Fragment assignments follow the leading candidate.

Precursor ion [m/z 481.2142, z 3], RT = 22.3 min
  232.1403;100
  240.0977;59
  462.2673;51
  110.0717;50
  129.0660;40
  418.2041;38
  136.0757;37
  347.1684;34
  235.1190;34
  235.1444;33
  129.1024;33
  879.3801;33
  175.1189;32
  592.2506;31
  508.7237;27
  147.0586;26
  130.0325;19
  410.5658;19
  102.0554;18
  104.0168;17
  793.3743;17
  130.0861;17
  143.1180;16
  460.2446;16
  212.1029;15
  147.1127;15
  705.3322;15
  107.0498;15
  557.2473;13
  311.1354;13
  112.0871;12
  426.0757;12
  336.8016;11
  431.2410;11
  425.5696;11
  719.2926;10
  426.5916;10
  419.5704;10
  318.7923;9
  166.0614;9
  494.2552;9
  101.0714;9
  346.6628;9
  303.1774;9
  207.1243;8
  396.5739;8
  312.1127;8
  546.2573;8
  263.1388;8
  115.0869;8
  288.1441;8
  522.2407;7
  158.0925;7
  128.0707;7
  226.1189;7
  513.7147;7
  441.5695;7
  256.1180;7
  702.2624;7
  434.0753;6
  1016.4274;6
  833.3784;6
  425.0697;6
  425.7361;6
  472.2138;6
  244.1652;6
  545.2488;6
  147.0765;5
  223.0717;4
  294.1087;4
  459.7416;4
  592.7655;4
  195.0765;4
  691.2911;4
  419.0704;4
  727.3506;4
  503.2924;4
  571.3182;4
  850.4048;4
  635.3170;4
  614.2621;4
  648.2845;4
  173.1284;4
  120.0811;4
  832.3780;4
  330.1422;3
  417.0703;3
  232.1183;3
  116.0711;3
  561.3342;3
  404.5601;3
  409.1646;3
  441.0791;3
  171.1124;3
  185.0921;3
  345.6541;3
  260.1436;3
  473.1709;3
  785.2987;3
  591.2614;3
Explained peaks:
| m/z | ion |
|---|---|
| 232.1403 | y2 |
| 240.0977 | b2-H2O |
| 110.0717 | imm H |
| 418.2041 | y4 |
| 347.1684 | y3 |
| 879.3801 | y7 |
| 175.1189 | y1 |
| 592.2506 | y5 |
| 508.7237 | y8 2+ |
| 102.0554 | a1 |
| 705.3322 | y6 |
| 557.2473 | y9 2+ |
| 311.1354 | b3-H2O |
| 112.0871 | imm R-NH3 |
| 719.2926 | b6-H2O |
| 101.0714 | imm Q |
| 158.0925 | y1-NH3 |
| 545.2488 | b5-H2O |
| 592.7655 | y10 2+ |
| 648.2845 | y11-NH3 2+ |
| 832.3780 | b7-H2O |
| 330.1422 | y3-NH3 |
| 409.1646 | int(PHC[Propionamide]) |
Best candidate: EQAPHC[Propionamide]IC[Propionamide]AN[Deamidated]GR, very strong, 99%
Formula: C57H92N20O20S2
Monoisotopic mass: 1440.6238 Da
Precursor mass error: -2.1 ppm
Intensity explained: 40%
Bond coverage: 10 of 11
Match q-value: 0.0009
Source protein: Alpha-2-macroglobulin (A2M, P01023)
Protein positions: 842-853
Species: Homo sapiens

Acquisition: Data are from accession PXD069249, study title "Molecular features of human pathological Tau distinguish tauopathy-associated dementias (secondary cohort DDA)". Sampled organism(s): Homo sapiens. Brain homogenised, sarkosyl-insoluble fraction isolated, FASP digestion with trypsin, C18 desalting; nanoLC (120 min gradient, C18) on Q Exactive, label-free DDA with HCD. Digestion protease: trypsin. Acquisition details: instrument Q Exactive HF, fragmentation HCD.